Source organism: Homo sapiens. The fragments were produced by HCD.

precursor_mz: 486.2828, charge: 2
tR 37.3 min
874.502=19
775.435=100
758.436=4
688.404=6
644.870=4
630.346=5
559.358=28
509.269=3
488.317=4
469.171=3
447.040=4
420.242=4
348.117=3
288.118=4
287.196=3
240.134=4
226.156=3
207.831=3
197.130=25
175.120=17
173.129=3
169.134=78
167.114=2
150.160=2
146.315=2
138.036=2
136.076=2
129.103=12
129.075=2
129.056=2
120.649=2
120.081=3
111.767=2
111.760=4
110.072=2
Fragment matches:
* 175.120 = y1 +R
* 488.317 = y4 +SLI
* 559.358 = y5 +A
* 688.404 = y6 +E
* 775.435 = y7 +S
* 874.502 = y8 +V
* 197.130 = b2 +PV
* 169.134 = a2
* 288.118 = internal SEA
Possible peptides:
#1 PVSEASLIR | high, 99%
Mods: none
Elemental formula: C42H74N12O14
Calculated mass: 970.5447 Da
Share of listed intensity explained: 77%
Protein: Putative Polycomb group protein ASXL2 (ASXL2, Q76L83)
Position in protein: 413-421
Species: Homo sapiens
Neutral mass: 970.551 Da
Order not fixed by the main ion series: S6-I8